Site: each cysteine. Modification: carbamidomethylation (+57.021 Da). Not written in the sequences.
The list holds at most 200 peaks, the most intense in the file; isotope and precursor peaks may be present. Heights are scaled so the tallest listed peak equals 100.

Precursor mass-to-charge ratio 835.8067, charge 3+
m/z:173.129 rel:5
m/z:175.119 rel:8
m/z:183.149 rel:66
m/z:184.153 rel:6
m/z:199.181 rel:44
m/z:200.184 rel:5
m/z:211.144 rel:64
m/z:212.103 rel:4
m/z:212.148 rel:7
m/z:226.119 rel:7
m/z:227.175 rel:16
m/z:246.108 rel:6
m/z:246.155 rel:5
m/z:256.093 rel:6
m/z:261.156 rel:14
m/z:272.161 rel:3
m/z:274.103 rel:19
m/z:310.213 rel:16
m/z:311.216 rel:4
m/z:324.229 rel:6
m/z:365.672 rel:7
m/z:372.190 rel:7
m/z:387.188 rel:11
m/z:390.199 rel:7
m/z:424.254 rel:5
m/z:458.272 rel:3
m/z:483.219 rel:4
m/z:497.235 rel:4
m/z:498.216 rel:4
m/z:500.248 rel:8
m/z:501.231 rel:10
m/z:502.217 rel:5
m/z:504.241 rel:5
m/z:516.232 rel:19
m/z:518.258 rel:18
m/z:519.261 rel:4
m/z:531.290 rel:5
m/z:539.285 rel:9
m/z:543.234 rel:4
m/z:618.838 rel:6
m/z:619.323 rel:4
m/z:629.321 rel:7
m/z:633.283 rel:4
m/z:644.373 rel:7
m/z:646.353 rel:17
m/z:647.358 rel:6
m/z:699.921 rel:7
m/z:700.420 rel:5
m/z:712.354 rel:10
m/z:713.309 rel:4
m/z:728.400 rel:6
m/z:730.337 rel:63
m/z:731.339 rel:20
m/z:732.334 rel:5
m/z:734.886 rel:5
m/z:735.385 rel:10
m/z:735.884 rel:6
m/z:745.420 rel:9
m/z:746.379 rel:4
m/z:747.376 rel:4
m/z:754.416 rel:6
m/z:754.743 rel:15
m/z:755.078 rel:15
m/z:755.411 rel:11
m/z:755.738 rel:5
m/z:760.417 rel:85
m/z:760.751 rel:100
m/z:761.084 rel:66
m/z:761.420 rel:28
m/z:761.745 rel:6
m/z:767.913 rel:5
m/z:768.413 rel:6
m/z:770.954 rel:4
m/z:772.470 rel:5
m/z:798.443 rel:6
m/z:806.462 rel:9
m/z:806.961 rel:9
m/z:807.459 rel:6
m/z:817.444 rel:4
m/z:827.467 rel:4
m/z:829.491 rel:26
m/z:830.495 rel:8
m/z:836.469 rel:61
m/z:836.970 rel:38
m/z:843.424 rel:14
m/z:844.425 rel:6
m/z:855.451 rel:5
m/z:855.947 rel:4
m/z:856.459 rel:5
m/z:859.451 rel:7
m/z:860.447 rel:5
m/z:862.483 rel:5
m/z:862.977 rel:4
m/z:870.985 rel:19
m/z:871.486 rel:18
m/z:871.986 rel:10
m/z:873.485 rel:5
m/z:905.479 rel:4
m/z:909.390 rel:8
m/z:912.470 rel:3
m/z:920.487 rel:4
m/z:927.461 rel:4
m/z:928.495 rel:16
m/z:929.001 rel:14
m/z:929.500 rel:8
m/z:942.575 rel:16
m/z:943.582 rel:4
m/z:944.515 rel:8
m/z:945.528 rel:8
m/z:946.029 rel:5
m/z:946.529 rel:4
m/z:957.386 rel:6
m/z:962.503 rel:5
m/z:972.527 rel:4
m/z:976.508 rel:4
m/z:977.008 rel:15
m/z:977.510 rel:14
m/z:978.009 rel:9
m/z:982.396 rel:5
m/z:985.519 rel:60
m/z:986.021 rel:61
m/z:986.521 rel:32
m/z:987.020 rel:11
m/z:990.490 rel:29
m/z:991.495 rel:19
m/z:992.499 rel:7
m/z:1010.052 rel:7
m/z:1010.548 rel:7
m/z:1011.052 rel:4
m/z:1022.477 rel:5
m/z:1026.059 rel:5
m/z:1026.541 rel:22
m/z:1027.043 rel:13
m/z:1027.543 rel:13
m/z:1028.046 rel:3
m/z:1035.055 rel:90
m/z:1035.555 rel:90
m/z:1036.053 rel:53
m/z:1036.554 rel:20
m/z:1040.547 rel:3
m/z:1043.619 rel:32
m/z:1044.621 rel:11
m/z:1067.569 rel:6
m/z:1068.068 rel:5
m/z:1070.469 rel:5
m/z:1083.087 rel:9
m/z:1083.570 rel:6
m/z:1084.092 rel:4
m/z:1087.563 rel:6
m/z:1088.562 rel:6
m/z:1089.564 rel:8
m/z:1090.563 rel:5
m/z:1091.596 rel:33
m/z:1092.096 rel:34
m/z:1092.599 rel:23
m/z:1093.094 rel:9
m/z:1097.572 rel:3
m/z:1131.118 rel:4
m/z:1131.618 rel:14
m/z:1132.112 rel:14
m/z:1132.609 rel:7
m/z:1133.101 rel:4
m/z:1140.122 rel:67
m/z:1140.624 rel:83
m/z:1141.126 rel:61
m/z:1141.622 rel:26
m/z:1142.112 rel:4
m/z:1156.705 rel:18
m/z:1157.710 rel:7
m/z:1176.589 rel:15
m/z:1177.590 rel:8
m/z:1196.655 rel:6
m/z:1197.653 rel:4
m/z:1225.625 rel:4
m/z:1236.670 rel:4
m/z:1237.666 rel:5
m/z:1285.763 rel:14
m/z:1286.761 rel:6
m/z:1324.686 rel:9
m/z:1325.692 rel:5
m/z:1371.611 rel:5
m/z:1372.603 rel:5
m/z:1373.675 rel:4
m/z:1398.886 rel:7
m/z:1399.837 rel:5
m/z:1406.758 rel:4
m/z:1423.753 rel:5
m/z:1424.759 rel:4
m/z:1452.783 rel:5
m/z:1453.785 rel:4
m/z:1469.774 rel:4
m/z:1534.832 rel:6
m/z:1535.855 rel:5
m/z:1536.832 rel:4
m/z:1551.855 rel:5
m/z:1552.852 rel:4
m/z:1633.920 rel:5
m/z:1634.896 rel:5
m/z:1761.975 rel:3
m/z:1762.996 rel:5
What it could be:
* LLPLVNDEALIRDVAQVKQENK (99%)
Mods: none | Explained intensity: 54% | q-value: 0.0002 | Stretches of unproven order: A9-V14, N21-K22
Peaks accounted for: 199.18 (a2), 200.18 (a2 isotope), 227.18 (b2), 261.16 (y2), 310.21 (PLV internal), 311.22 (PLV internal isotope), 324.23 (b3), 372.19 (y3-H2O), 390.20 (y3), 424.25 (PLVN internal), 500.25 (y4-H2O), 501.23 (y4-NH3), 518.26 (y4), 519.26 (y4 isotope), 539.29 (PLVND internal), 629.32 (y5-NH3), 646.35 (y5), 647.36 (y5 isotope), 728.40 (y6-NH3), 745.42 (y6), 760.42 (y20^3), 760.75 (y20^3 isotope), 761.08 (y20^3 2nd isotope), 761.42 (y20^3 3rd isotope), 806.46 (y14^2), 806.96 (y14^2 isotope), 807.46 (y14^2 2nd isotope), 870.99 (y15^2), 871.49 (y15^2 isotope), 871.99 (y15^2 2nd isotope), 873.49 (y7), 928.50 (y16^2), 929.00 (y16^2 isotope), 929.50 (y16^2 2nd isotope), 944.52 (y8), 976.51 (y17-H2O^2), 977.01 (y17-NH3^2), 977.51 (y17-NH3^2 isotope), 978.01 (y17-NH3^2 2nd isotope), 985.52 (y17^2), 986.02 (y17^2 isotope), 986.52 (y17^2 2nd isotope), 987.02 (y17^2 3rd isotope), 1035.06 (y18^2), 1035.56 (y18^2 isotope), 1036.05 (y18^2 2nd isotope), 1036.55 (y18^2 3rd isotope), 1083.09 (y19-NH3^2), 1091.60 (y19^2), 1092.10 (y19^2 isotope), 1092.60 (y19^2 2nd isotope), 1093.09 (y19^2 3rd isotope), 1131.12 (y20-H2O^2), 1131.62 (y20-NH3^2), 1132.11 (y20-NH3^2 isotope), 1132.61 (y20-NH3^2 2nd isotope), 1133.10 (y20-NH3^2 3rd isotope), 1140.12 (y20^2), 1140.62 (y20^2 isotope), 1141.13 (y20^2 2nd isotope), 1141.62 (y20^2 3rd isotope), 1196.66 (y21^2)

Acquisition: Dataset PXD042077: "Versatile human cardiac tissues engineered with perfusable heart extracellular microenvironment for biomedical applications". Sample origin: Sus scrofa domesticus. Sample conditions: material: decellularized heart extracellular matrix hydrogel. Proteolytic enzyme: trypsin. Recorded with HCD fragmentation (instrument: Q Exactive HF).